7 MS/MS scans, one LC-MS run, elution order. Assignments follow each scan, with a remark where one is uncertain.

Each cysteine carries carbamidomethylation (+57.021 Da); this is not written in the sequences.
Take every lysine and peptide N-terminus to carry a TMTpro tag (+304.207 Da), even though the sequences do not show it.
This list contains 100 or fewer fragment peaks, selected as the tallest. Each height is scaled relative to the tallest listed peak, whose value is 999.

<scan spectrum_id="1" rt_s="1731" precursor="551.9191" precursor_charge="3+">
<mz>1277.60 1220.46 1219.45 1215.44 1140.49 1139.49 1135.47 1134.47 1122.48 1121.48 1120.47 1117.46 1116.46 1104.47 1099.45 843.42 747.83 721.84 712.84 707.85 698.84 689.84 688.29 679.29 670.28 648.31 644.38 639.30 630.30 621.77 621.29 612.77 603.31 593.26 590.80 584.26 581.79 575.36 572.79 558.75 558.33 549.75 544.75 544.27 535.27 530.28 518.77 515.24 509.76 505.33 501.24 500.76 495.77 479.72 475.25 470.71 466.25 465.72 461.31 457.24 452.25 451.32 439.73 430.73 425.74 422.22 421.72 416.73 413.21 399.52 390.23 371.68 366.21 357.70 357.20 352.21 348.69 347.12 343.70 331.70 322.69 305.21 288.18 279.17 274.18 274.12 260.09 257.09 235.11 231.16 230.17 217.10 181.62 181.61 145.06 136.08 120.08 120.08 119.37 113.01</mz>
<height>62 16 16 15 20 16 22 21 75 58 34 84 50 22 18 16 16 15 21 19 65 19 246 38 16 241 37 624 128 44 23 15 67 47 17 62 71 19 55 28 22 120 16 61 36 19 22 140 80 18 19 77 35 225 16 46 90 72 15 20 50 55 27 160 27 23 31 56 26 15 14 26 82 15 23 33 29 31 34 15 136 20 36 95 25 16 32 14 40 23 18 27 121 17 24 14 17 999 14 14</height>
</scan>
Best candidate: RNS[+79.9663]SEASSGDFL
Confidence in the match: 90%
Next best: RNSS[+79.9663]EASSGDFL (5%)
Too few site-determining ions to place the modification firmly.
Formula: C59[13C]7H106N17[15N]2O28P | Error: -0.8 ppm | Intensity explained: 60% | Bond coverage: 7 of 11 | Protein match: Jupiter microtubule associated homolog 1 (JPT1, Q9UK76) | Peptide ends: one end was not made by the enzyme | Residues whose order the peaks leave open: S4-E5, S8-D10, F11-L12
Peak assignments for the first candidate:
120.08  imm(F)
145.06  int(SG)
231.16  b1^2
260.09  int(SGD)
279.17  y2
288.18  b2^2
305.21  tag ion
322.69  b3-H3PO4^2
347.12  int(SSGD)
366.21  b4-H3PO4^2
371.68  b3^2
430.73  b5-H3PO4^2
461.31  b1
466.25  b6-H3PO4^2
470.71  b5-H2O^2
479.72  b5^2
509.76  b7-H3PO4^2
515.24  b6^2
549.75  b7-H2O^2
558.33  b2-NH3
558.75  b7^2
575.36  b2
581.79  b9-H3PO4^2
593.26  b8-H2O^2
621.77  b9-H2O^2
639.30  b10-H3PO4^2
644.38  b3-H3PO4
679.29  b10-H2O^2
688.29  b10^2
712.84  b11-H3PO4^2
1277.60  b10-H3PO4

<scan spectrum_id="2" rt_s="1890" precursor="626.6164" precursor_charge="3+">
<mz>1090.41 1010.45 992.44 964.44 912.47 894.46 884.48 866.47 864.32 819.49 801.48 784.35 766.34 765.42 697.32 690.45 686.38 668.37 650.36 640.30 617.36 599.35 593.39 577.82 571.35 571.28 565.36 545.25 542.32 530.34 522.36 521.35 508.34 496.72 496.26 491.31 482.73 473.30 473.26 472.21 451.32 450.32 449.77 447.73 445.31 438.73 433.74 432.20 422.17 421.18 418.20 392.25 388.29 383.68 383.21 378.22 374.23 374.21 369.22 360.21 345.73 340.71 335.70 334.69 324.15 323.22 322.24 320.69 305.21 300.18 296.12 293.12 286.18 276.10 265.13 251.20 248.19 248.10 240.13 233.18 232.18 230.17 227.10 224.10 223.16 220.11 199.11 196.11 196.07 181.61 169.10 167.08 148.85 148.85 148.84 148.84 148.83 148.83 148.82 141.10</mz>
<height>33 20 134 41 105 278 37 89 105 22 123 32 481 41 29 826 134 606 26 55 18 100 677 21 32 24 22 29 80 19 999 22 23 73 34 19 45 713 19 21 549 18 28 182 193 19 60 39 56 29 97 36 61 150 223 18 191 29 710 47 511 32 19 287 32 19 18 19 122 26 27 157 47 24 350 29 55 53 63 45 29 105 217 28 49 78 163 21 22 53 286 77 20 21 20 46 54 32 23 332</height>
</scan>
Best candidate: S[+79.9663]VS[+79.9663]GS[+79.9663]PEPAAK
Confidence in the match: 95%
Formula: C59[13C]14H125N14[15N]4O32P3 | Error: +0.1 ppm | Intensity explained: 39% | Bond coverage: 7 of 10 | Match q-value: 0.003 | Protein match: Serine/arginine repetitive matrix protein 1 (SRRM1, Q8IYB3) | Residues whose order the peaks leave open: S3-P6
Peak assignments:
240.13  int(PAA)
305.21  tag ion
324.15  int(PEP)
345.73  y4^2
449.77  y6-H2O^2
451.32  y1
472.21  b1
473.30  b2-H3PO4
522.36  y2
571.28  b2
593.39  y3
640.30  b3-H3PO4
690.45  y4
697.32  b4-H3PO4
801.48  y5-H2O
819.49  y5
864.32  b5-H3PO4
1090.41  b7-H3PO4

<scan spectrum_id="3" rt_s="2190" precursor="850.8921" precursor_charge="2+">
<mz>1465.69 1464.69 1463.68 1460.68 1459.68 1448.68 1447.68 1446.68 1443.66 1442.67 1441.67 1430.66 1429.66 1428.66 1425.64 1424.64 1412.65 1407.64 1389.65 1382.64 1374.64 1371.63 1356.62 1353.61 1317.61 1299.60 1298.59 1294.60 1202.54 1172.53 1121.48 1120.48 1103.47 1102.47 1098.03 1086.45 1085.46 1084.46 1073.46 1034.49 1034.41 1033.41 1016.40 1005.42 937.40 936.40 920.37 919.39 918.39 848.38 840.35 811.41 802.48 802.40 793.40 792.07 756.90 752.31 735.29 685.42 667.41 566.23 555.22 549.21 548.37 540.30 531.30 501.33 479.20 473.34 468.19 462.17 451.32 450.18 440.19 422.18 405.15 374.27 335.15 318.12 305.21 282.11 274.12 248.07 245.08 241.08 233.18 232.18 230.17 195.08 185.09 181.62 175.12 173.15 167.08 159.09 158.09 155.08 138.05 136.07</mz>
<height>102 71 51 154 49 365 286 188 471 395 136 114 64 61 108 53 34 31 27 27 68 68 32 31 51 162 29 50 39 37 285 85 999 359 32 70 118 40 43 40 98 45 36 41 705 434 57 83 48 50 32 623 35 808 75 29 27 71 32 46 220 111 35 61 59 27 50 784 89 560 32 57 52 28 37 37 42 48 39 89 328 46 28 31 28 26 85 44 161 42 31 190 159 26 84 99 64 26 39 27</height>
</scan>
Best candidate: PVPS[+79.9663]PSWSGSCR
Confidence in the match: 98%
Formula: C64[13C]7H111N18[15N]2O24PS | Error: -1.0 ppm | Intensity explained: 29% | Bond coverage: 8 of 11 | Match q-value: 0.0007 | Protein match: Sentrin-specific protease 1 (SENP1, Q9P0U3) | Residues whose order the peaks leave open: P1-V2, P3-S4, P5-S6
Peak assignments:
158.09  y1-NH3
159.09  imm(W)
175.12  y1
305.21  tag ion
318.12  y2-NH3
335.15  y2
374.27  a1
405.15  y3-NH3
422.18  y3
462.17  y4-NH3
473.34  a2
479.20  y4
501.33  b2
549.21  y5-NH3
566.23  y5
667.41  b4-H3PO4
735.29  y6-NH3
752.31  y6
918.39  y8-H2O
936.40  y8
1005.42  y9-H3PO4
1102.47  y10-H3PO4

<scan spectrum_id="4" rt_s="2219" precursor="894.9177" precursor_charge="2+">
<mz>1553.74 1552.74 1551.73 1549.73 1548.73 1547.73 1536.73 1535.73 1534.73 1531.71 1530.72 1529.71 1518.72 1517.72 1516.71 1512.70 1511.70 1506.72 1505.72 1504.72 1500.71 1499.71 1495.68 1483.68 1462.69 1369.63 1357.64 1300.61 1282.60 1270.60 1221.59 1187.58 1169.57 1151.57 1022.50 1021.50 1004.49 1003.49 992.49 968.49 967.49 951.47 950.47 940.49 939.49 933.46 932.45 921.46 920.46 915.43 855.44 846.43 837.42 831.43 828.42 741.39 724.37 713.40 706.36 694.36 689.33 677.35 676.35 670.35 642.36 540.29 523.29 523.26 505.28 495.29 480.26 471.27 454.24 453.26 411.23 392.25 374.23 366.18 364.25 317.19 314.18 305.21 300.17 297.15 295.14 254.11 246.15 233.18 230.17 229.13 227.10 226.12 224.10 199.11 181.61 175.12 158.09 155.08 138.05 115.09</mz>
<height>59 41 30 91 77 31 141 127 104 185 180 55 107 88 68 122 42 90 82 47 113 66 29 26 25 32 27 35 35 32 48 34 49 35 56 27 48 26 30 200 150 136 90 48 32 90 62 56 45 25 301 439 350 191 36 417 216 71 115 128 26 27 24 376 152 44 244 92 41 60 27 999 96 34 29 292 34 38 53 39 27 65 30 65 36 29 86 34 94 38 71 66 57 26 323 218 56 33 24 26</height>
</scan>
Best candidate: SMFAPEPSS[+79.9663]PGAAR
Confidence in the match: 99%
Formula: C68[13C]7H119N18[15N]2O26PS | Error: -1.7 ppm | Intensity explained: 41% | Bond coverage: 10 of 13 | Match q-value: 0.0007 | Protein match: GTP-binding protein 1 (GTPBP1, O00178) | Peptide ends: one end was not made by the enzyme | Residues whose order the peaks leave open: P5-E6, P7-S8, P10-G11
Peak assignments:
158.09  y1-NH3
175.12  y1
226.12  int(PGA)
229.13  y2-NH3
246.15  y2
297.15  int(PGAA)
300.17  y3-NH3
305.21  tag ion
317.19  y3
364.25  a1
392.25  b1
454.24  y5-NH3
471.27  y5
495.29  a2
505.28  b2-H2O
523.29  b2
540.29  y6-H3PO4
642.36  a3
670.35  b3
713.40  a4
724.37  y8-H3PO4
741.39  b4
939.49  a6
950.47  y10-H3PO4
967.49  b6
1021.50  y11-H3PO4
1151.57  b8

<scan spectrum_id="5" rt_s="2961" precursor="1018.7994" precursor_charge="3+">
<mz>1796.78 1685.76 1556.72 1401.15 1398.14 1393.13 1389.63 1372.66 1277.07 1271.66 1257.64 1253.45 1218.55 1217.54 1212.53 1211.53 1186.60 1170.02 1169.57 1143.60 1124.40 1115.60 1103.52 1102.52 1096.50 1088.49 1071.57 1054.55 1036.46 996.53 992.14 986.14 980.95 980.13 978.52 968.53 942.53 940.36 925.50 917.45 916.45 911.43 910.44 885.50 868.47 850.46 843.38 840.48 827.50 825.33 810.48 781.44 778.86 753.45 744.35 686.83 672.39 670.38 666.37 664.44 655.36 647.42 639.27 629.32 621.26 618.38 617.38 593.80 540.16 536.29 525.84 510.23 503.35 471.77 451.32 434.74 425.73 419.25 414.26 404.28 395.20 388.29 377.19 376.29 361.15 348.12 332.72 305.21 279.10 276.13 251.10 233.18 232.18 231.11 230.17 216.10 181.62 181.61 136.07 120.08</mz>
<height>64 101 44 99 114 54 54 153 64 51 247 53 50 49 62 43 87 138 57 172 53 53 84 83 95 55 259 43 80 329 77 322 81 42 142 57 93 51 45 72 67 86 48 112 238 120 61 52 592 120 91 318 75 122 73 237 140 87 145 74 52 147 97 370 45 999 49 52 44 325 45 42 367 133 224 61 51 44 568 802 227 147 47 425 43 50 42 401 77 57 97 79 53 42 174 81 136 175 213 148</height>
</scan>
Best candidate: no reliable match

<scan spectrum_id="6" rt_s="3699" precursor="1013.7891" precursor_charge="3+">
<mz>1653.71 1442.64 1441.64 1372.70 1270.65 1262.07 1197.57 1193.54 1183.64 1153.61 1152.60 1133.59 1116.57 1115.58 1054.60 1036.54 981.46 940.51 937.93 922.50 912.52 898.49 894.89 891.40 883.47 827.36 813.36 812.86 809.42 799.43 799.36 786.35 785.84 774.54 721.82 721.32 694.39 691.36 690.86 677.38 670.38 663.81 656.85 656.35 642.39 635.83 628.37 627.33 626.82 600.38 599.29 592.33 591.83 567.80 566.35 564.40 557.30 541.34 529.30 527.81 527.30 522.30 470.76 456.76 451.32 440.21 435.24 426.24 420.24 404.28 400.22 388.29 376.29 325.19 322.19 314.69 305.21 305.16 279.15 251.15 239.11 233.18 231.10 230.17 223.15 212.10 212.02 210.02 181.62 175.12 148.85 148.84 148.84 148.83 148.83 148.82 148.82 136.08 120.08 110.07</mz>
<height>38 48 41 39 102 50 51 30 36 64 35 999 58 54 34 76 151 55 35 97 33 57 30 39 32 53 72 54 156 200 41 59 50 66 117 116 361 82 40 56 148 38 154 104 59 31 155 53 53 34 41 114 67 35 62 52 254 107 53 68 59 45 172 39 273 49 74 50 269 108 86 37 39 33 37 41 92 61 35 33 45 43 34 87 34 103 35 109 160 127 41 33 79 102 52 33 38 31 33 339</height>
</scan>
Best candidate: DHIEVS[+79.9663]DDEDETHPNIDTASLFR
Confidence in the match: 99%
Formula: C119[13C]7H193N32[15N]2O51P | Error: -0.4 ppm | Intensity explained: 56% | Bond coverage: 14 of 22 | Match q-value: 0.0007 | Protein match: Hsp90 co-chaperone Cdc37 (CDC37, Q16543) | Peptide ends: one end was not made by the enzyme | Residues whose order the peaks leave open: S6-T12, T18-A19, S20-L21
Peak assignments:
110.07  imm(H)
120.08  imm(F)
175.12  y1
212.10  int(PN)
223.15  int(HI-CO)
231.10  int(ET)
239.11  int(TH)
251.15  int(HI)
279.15  b2^2
305.16  y2-NH3
305.21  tag ion
322.19  y2
325.19  int(PNI)
400.22  b4^2
420.24  b1
440.21  int(PNID)
522.30  y4
529.30  a2
557.30  b2
599.29  b8-H3PO4^2
626.82  y11-H2O^2
627.33  y11-H2O^2 iso1
635.83  y11^2
642.39  a3
663.81  b9-H3PO4^2
670.38  b3
694.39  y6
721.32  b10-H3PO4^2
721.82  b10-H3PO4^2 iso1
785.84  b11-H3PO4^2
786.35  b11-H3PO4^2 iso1
799.43  b4
809.42  y7
898.49  b5
922.50  y8
1036.54  y9
1115.58  y10-H2O
1116.57  y10-NH3
1133.59  y10
1197.57  b8-H3PO4
1270.65  y11
1441.64  b10-H3PO4
1442.64  b10-H3PO4 iso1

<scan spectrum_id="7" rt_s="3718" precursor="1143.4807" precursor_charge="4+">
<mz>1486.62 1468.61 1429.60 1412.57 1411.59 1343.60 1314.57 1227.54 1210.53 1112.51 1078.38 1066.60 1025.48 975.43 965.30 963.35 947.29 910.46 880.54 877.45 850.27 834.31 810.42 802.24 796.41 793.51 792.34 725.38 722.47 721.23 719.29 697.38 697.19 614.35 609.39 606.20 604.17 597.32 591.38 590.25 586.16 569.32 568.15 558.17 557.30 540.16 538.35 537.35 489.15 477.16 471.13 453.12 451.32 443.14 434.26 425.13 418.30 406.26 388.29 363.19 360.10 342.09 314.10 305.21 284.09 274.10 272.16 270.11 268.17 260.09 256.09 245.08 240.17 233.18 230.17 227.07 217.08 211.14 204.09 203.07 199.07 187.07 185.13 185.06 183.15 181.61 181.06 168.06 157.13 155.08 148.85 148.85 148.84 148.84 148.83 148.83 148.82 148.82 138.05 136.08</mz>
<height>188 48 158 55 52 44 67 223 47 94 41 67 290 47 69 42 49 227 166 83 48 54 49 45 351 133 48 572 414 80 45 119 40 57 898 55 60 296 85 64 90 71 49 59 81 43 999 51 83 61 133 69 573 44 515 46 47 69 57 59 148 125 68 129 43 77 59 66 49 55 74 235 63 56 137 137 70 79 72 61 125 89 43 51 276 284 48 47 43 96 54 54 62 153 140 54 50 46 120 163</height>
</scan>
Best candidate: EYQANDSDSDGPILYTDDEDEDEDEDGS[+79.9663]GESALASK picked at isotope +1
Confidence in the match: 60%
Next best: EYQANDSDSDGPILYT[+79.9663]DDEDEDEDEDGSGESALASK picked at isotope +1 (35%)
Too few site-determining ions to place the modification firmly.
Protein match: Phosphatase and actin regulator 2 (PHACTR2, O75167)
Peak assignments for the first candidate:
136.08  imm(Y)
155.08  int(GP)
157.13  int(AL-CO)
183.15  int(PI-CO)
185.06  int(DS-H2O)
185.13  int(AL)
187.07  int(GE)
199.07  int(TD-H2O)
203.07  int(DS)
211.14  int(PI)
217.08  int(TD)
227.07  int(DE-H2O)
245.08  int(DE)
256.09  int(GES-H2O)
260.09  int(SDG)
268.17  int(GPI)
270.11  int(DGP)
272.16  int(SAL)
274.10  int(GES)
305.21  tag ion
342.09  int(DDE-H2O)
360.10  int(DDE)
406.26  a1
434.26  b1
451.32  y1
489.15  int(DEDE)
538.35  y2
569.32  a2
591.38  y3-H2O
597.32  b2
609.39  y3
697.38  a3
722.47  y4
725.38  b3
793.51  y5
796.41  b4
880.54  y6
910.46  b5
1025.48  b6
1066.60  y8
1112.51  b7
1210.53  b8-NH3
1227.54  b8
1314.57  b9
1411.59  b10-H2O
1412.57  b10-NH3
1429.60  b10
1468.61  b11-H2O
1486.62  b11

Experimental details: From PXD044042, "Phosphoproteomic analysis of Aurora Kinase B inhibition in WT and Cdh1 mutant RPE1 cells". The material is from Homo sapiens. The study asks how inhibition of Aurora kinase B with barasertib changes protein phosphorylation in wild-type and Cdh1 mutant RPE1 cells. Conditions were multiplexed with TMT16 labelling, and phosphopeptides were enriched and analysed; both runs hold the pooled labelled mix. Experimental condition: strain: RPE1; material: cells; tmt mix: wild type and Cdh1 mutant, barasertib and untreated. Digestion: trypsin. The fragmentation method was HCD, and the measurements were made on Orbitrap Eclipse.